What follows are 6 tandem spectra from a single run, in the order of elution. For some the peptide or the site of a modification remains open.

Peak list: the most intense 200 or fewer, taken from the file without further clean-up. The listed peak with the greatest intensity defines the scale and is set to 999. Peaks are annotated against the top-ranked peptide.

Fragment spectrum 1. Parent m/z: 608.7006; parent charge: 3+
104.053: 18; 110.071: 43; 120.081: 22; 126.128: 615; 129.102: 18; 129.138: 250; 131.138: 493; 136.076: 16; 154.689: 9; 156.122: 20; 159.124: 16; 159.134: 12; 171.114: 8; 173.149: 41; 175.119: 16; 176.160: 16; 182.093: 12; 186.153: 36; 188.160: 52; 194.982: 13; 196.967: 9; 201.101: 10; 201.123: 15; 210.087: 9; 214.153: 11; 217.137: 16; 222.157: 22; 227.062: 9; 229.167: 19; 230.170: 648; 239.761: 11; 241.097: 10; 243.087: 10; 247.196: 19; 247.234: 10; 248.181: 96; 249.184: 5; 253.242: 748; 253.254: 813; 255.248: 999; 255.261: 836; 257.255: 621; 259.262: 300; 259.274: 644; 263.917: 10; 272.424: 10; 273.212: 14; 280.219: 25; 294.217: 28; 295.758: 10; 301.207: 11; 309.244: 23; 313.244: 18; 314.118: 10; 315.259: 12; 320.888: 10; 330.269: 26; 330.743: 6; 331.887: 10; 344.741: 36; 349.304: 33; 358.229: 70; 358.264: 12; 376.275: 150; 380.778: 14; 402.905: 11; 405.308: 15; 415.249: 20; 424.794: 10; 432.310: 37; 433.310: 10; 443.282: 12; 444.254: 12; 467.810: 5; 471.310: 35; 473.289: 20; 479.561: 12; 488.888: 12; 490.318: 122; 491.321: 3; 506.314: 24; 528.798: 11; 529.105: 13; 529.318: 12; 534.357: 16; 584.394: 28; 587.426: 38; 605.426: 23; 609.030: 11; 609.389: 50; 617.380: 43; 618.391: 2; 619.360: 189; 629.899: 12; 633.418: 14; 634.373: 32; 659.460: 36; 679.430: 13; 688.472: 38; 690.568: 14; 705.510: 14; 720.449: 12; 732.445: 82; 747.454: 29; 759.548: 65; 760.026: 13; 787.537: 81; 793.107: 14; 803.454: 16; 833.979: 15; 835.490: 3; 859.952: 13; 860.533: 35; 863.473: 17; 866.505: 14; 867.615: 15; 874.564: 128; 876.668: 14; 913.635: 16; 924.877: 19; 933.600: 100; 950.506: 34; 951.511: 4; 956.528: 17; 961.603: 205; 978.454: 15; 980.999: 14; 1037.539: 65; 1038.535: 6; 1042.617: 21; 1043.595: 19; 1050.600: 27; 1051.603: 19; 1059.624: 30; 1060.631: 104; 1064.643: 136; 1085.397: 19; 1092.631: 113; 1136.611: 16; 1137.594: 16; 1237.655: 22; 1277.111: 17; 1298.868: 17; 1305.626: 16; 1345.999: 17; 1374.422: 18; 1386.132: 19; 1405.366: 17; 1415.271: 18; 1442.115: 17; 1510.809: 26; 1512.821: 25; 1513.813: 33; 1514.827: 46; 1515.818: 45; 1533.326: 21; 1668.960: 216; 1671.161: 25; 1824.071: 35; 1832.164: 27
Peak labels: 376.275 [y1]; 490.318 [y2]; 619.360 [y3]; 732.445 [y4]; 863.473 [y5]; 950.506 [y6]; 1037.539 [y7]; 1136.611 [y8]; 1237.655 [y9]; 587.426 [b1]; 294.217 [b1++]; 688.472 [b2]; 344.741 [b2++]; 787.537 [b3]; 874.564 [b4]; 961.603 [b5]; 1092.631 [b6]; 358.264 [y1-H2O]; 473.289 [y2-NH3]; 759.548 [a3]; 1064.643 [a6]; 1824.071 [p]; 104.053 [imm M]; 230.170 [whole tag]; 126.128 [reporter]; 129.138 [reporter]; 131.138 [reporter]; 491.321 [y2 isotope]; 951.511 [y6 isotope]; 1038.535 [y7 isotope]
Call: [TMT6plex]-K[TMT6plex]TVSSMIENK[TMT6plex] (0.99)
Residues the ladder does not order: none

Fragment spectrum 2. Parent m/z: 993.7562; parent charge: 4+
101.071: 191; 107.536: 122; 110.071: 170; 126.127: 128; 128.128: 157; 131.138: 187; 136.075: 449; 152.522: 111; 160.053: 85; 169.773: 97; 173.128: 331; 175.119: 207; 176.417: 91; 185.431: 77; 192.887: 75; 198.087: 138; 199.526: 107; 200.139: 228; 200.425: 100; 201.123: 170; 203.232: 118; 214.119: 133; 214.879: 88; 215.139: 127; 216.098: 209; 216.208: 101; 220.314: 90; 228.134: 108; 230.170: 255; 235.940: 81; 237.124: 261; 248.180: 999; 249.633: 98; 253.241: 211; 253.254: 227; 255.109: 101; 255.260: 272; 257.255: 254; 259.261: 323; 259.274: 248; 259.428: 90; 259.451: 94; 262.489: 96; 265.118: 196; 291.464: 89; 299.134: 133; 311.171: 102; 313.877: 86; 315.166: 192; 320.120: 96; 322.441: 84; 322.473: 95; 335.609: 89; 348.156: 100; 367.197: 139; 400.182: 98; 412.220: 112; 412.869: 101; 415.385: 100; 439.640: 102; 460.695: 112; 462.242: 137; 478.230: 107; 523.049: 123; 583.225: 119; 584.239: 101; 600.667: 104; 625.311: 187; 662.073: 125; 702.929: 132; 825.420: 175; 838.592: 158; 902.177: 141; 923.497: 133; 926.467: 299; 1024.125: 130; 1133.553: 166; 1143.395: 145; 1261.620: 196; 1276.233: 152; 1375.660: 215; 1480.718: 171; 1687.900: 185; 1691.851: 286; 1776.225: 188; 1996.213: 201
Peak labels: 175.119 [y1]; 462.242 [y3]; 625.311 [y4]; 825.420 [y6]; 926.467 [y7]; 1261.620 [y10]; 1375.660 [y11]; 923.497 [b6]; 101.071 [imm Q]; 110.071 [imm H]; 136.075 [imm Y]; 230.170 [whole tag]; 126.127 [reporter]; 128.128 [reporter]; 131.138 [reporter]
Call: [TMT6plex]-ISQTTYTVNIGNTVTIDC[Carbamidomethyl]SVISNPTHTTVYWTR (0.90)
Residues the ladder does not order: I1-Y6, T7-S22, P24-H26, T28-V29, W31-T32

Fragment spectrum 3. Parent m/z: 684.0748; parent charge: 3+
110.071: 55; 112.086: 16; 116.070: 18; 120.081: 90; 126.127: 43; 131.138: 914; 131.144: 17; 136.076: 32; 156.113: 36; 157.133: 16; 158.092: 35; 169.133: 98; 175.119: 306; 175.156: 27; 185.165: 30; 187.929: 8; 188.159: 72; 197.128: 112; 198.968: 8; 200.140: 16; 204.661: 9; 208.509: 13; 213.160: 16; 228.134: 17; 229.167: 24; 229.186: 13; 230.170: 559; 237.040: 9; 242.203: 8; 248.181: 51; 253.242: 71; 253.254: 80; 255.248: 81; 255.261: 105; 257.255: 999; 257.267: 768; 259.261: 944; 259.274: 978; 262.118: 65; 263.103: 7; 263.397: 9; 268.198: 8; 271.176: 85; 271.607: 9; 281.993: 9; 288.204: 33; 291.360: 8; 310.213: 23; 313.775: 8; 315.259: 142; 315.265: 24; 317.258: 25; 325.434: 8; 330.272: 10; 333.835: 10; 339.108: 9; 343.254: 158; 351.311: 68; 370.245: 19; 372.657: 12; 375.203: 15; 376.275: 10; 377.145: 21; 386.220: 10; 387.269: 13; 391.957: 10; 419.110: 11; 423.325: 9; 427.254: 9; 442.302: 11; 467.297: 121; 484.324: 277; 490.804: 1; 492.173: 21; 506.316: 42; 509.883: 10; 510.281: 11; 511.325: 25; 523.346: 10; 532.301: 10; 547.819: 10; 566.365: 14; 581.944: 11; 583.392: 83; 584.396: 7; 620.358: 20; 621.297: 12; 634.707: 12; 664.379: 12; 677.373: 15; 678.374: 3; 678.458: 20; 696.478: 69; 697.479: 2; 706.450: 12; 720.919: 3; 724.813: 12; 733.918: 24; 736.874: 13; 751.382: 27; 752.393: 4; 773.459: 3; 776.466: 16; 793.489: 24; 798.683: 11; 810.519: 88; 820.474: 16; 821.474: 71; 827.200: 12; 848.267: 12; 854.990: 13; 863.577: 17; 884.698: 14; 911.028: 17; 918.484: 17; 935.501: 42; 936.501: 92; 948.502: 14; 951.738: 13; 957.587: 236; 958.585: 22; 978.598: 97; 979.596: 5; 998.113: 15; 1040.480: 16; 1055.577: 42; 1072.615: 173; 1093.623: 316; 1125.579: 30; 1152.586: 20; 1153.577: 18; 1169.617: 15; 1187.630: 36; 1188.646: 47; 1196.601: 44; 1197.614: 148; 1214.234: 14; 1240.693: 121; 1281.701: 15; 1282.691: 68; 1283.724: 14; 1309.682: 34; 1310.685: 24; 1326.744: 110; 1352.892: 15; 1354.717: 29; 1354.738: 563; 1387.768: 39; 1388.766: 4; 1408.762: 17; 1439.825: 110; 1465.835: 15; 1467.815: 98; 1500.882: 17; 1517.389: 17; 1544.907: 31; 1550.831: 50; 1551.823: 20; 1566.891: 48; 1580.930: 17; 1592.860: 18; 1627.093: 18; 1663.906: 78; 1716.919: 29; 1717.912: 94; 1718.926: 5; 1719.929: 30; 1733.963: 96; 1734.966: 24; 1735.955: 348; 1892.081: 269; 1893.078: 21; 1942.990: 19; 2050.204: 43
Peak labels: 175.119 [y1]; 288.204 [y2]; 387.269 [y3]; 484.324 [y4]; 583.392 [y5]; 696.478 [y6]; 810.519 [y7]; 957.587 [y8]; 1072.615 [y9]; 1187.630 [y10]; 1544.907 [y11]; 343.254 [b1]; 506.316 [b2]; 863.577 [b3]; 978.598 [b4]; 1093.623 [b5]; 1240.693 [b6]; 1354.738 [b7]; 1467.815 [b8]; 1566.891 [b9]; 158.092 [y1-NH3]; 271.176 [y2-NH3]; 370.245 [y3-NH3]; 467.297 [y4-NH3]; 566.365 [y5-NH3]; 793.489 [y7-NH3]; 1055.577 [y9-NH3]; 1169.617 [y10-H2O]; 315.259 [a1]; 1326.744 [a7]; 1439.825 [a8]; 2050.204 [p]; 310.213 [int IVP]; 375.203 [int FNI]; 377.145 [int DFN]; 492.173 [int DDFN]; 751.382 [int YK[TMT6plex]DD]; 112.086 [imm R-NH3]; 120.081 [imm F]; 136.076 [imm Y]; 230.170 [whole tag]; 126.127 [reporter]; 131.138 [reporter]; 131.144 [reporter]; 584.396 [y5 isotope]; 697.479 [y6 isotope]; 958.585 [y8 isotope]; 979.596 [b4 isotope]
Call: [TMT6plex]-LYK[TMT6plex]DDFNIVPVIR (0.99)
Residues the ladder does not order: none

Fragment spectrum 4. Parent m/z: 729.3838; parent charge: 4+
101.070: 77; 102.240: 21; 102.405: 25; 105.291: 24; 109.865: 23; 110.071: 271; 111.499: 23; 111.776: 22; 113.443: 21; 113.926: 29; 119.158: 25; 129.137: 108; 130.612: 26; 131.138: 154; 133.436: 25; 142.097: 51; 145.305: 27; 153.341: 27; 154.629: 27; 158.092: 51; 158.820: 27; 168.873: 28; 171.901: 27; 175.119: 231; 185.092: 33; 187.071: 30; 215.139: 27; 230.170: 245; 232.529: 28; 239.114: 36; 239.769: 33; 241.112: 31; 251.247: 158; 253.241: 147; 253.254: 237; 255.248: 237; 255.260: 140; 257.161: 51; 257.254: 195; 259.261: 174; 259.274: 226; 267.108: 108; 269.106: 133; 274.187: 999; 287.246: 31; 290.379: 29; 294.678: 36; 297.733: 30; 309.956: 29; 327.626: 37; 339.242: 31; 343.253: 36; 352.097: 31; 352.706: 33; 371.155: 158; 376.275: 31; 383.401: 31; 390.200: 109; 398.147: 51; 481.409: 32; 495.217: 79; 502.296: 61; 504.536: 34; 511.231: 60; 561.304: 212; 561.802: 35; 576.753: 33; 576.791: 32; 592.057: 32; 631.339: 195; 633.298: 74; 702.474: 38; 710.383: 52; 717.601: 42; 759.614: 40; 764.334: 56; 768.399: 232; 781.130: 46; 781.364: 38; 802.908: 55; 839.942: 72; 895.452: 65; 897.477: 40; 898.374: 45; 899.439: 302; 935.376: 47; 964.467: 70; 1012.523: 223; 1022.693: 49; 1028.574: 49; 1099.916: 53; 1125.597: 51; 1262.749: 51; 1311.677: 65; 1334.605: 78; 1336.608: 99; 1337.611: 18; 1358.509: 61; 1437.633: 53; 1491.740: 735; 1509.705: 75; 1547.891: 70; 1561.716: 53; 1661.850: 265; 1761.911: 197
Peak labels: 175.119 [y1]; 274.187 [y2]; 502.296 [y4]; 631.339 [y5]; 768.399 [y6]; 899.439 [y7]; 1012.523 [y8]; 1125.597 [y9]; 390.200 [b1]; 633.298 [b3]; 764.334 [b4]; 561.304 [b5++]; 1491.740 [b9]; 802.908 [b10++]; 1661.850 [b11]; 895.452 [b12++]; 158.092 [y1-NH3]; 257.161 [y2-NH3]; 839.942 [y15-H2O++]; 185.092 [int PS]; 187.071 [int AD]; 239.114 [int HE-CO]; 241.112 [int MH-CO]; 267.108 [int HE]; 269.106 [int MH]; 371.155 [int PSAD]; 398.147 [int MHE]; 495.217 [int HEID]; 511.231 [int IMHE]; 101.070 [imm Q]; 110.071 [imm H]; 230.170 [whole tag]; 129.137 [reporter]; 131.138 [reporter]; 561.802 [b5++ isotope]
Call: [TMT6plex]-C[Carbamidomethyl]WGMK[TMT6plex]PSADLGQLIMHEIDVR (0.99)
Residues the ladder does not order: W2-G3, P6-D9, I18-D19

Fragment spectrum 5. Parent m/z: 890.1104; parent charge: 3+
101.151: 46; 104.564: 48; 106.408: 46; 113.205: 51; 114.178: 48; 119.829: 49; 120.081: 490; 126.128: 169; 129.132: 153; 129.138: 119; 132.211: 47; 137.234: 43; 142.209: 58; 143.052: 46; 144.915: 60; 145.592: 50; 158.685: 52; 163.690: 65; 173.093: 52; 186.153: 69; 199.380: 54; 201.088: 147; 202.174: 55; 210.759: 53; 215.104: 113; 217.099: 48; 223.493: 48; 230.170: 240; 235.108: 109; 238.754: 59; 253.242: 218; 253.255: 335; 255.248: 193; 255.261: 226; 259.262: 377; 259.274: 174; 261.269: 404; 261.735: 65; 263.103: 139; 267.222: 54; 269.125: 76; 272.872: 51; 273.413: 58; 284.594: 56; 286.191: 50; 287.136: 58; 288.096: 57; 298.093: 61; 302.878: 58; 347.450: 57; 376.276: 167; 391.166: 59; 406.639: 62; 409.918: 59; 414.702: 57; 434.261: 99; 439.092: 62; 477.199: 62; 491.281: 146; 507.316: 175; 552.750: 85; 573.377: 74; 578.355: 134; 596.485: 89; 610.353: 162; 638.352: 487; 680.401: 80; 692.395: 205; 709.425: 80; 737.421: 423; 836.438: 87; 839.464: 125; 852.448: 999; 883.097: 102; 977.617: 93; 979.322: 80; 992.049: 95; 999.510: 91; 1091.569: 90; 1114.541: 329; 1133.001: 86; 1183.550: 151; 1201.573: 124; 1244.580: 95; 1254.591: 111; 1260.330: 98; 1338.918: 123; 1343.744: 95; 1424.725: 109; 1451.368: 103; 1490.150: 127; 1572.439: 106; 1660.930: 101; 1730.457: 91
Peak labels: 376.276 [y1]; 507.316 [y2]; 578.355 [y3]; 692.395 [y4]; 839.464 [y5]; 434.261 [b2]; 491.281 [b3]; 638.352 [b4]; 737.421 [b5]; 852.448 [b6]; 999.510 [b7]; 1114.541 [b8]; 1201.573 [b9]; 1183.550 [b9-H2O]; 1254.591 [b10-H2O]; 610.353 [a4]; 709.425 [a5]; 269.125 [int AQS-H2O]; 287.136 [int AQS]; 477.199 [int VDFD]; 120.081 [imm F]; 230.170 [whole tag]; 126.128 [reporter]; 129.132 [reporter]; 129.138 [reporter]
Call: [TMT6plex]-GFGFVDFDSAEAAQSAFNAMK[TMT6plex] (0.99)
Residues the ladder does not order: G1-F2, A10-A16

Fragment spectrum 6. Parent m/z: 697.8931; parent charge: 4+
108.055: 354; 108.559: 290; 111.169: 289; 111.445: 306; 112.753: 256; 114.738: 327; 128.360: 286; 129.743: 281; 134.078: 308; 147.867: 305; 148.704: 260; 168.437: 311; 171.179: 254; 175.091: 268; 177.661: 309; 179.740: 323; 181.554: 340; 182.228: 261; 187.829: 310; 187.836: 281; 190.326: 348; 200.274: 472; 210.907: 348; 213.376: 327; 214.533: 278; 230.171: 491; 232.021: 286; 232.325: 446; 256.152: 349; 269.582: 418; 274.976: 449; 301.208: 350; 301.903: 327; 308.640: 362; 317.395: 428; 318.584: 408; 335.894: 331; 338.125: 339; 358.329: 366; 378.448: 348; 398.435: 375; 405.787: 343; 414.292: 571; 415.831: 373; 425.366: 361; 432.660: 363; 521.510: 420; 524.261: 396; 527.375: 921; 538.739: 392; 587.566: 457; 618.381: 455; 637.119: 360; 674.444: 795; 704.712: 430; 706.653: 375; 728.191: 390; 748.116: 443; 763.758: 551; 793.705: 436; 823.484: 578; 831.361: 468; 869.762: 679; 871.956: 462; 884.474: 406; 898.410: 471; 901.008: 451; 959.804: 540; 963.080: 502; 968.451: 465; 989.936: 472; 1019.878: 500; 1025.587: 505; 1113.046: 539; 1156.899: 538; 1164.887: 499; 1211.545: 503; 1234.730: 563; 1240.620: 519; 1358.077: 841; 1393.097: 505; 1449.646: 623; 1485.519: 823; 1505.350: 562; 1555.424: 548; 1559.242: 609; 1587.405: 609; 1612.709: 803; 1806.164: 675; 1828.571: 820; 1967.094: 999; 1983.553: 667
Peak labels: 618.381 [y3]; 301.208 [b1]; 414.292 [b2]; 527.375 [b3]; 674.444 [b4]; 230.171 [whole tag]
Call: [TMT6plex]-AIIFTPDLSDALADVASQIQNK[TMT6plex] (0.60); or something unlisted (0.40)

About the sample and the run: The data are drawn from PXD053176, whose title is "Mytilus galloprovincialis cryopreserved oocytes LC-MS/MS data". Source species: Mytilus galloprovincialis. Sample conditions: material: oocytes; multiplexed conditions: seawater control, DMSO 1.5 M, ethylene glycol 1.5 M, each cryoprotectant with flash freezing or monitored slow freezing; fraction: 7. Protease used: trypsin. The experiment used LTQ Orbitrap Elite as its mass spectrometer.